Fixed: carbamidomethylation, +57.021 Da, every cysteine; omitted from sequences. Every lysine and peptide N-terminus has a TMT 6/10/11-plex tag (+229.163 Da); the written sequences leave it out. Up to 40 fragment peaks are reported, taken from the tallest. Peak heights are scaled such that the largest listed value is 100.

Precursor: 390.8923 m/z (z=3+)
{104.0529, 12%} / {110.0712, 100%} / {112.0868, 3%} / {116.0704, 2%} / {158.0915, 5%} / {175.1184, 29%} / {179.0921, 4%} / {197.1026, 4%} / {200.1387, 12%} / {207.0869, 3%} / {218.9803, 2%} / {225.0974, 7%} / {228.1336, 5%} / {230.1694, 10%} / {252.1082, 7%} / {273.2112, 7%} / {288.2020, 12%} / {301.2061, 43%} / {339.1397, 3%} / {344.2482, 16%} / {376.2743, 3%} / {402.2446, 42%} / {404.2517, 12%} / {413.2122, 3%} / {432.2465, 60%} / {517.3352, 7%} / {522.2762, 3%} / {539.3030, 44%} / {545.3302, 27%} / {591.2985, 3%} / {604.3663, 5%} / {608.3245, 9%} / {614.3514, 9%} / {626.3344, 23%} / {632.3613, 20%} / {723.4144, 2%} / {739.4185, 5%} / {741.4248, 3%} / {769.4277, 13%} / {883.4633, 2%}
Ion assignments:
y1 +R 175.1184
y2 +I 288.2020
y3 +N 402.2446
y4 +H 539.3030
y5 +S 626.3344
y6 +L 739.4185
b1 +A 301.2061
b2 +M 432.2465
b3 +L 545.3302
b4 +S 632.3613
b5 +H 769.4277
b6 +N 883.4633
y1-NH3 158.0915
y4-NH3 522.2762
y5-H2O 608.3245
b4-H2O 614.3514
a1 273.2112
a2 404.2517
a3 517.3352
a4 604.3663
a5 741.4248
int. SH-CO 197.1026
int. NI-CO 200.1387
int. SH-H2O 207.0869
int. SH 225.0974
int. NI 228.1336
int. HN 252.1082
int. SHN 339.1397
imm(M) 104.0529
imm(H) 110.0712
imm(R-NH3) 112.0868
tag ion 230.1694
First choice: AMLSHNIR
Chance of being right: 99%
Next best: none close
Elemental formula: C47[13C]4H88N15[15N]O13S
Monoisotopic mass: 1169.6542 Da
Mass error: +0.7 ppm
Explained intensity: 94%
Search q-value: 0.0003
From protein: Clathrin heavy chain (NEMVEDRAFT_v1g163153, A7RVC0)
Location: 670-677
Protein's organism: Nematostella vectensis
Order not shown by the fragments: none

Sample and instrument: Taxonomy: Nematostella vectensis. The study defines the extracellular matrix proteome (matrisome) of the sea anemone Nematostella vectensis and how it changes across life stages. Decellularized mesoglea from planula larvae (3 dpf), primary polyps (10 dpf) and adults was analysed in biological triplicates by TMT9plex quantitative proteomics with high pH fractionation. Sample details: material: decellularized mesoglea (extracellular matrix). The digest was prepared with trypsin. Source instrument: Q Exactive.